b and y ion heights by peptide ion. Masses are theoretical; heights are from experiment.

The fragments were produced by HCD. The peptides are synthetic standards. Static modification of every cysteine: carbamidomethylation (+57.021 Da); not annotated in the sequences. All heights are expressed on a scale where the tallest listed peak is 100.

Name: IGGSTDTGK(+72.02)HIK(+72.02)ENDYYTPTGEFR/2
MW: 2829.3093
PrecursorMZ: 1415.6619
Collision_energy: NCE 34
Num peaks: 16
175.119 30 y1
322.187 51 y2
508.251 23 y4
689.310 17 b8
706.352 100 y6
807.400 36 y7
970.463 48 y8
1026.485 76 b10
1133.526 53 y9
1139.569 38 b11
1150.545 16 y18 2+
1362.596 27 y11
1468.728 17 b13
1491.639 32 y12
1691.755 67 y13
1804.839 16 y14

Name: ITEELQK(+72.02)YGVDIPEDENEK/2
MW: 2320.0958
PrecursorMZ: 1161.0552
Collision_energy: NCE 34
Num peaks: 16
147.113 5 y1
215.139 6 b2
390.198 10 y3
473.224 18 b4
519.241 10 y4
586.308 6 b5
634.268 14 y5
714.367 5 b6
860.363 100 y7
914.483 5 b7
973.447 19 y8
1088.474 13 y9
1187.543 3 y10
1244.564 23 y11
1407.627 14 y12
1607.744 6 y13

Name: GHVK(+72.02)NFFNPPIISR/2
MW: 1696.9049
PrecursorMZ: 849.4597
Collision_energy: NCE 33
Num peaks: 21
175.119 17 y1
195.088 100 b2
262.151 9 y2
294.156 49 b3
375.235 7 y3
488.319 2 y4
494.272 17 b4
585.372 9 y5
608.315 9 b5
682.425 66 y6
755.383 11 b6
796.468 23 y7
820.949 4 y13 2+
902.452 5 b7
943.536 27 y8
1016.495 11 b8
1090.604 24 y9
1113.548 1 b9
1204.647 56 y10
1404.763 53 y11
1503.832 33 y12

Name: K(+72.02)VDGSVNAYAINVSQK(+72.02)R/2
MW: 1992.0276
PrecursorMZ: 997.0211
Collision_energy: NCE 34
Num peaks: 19
175.119 29 y1
300.192 28 b2
375.235 10 y2
415.219 26 b3
503.294 10 y3
559.272 9 b5
590.326 52 y4
689.394 17 y5
803.437 84 y6
843.421 9 b8
916.521 53 y7
987.558 91 y8
1150.621 84 y9
1221.659 36 y10
1335.702 100 y11
1434.770 39 y12
1521.802 17 y13
1578.823 21 y14
1693.850 47 y15

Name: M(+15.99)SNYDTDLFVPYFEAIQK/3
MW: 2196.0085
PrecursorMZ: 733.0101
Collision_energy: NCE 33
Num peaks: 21
147.113 6 y1
235.075 7 b2
275.171 9 y2
349.118 7 b3
388.255 7 y3
459.293 16 y4
498.263 30 y8 2+
512.181 8 b4
547.798 2 y9 2+
588.335 11 y5
627.208 8 b5
728.256 5 b6
735.387 34 y12 2+
735.404 34 y6
843.283 37 b7
898.467 27 y7
956.367 25 b8
995.520 100 y8
1094.588 7 y9
1103.435 8 b9
1241.656 3 y10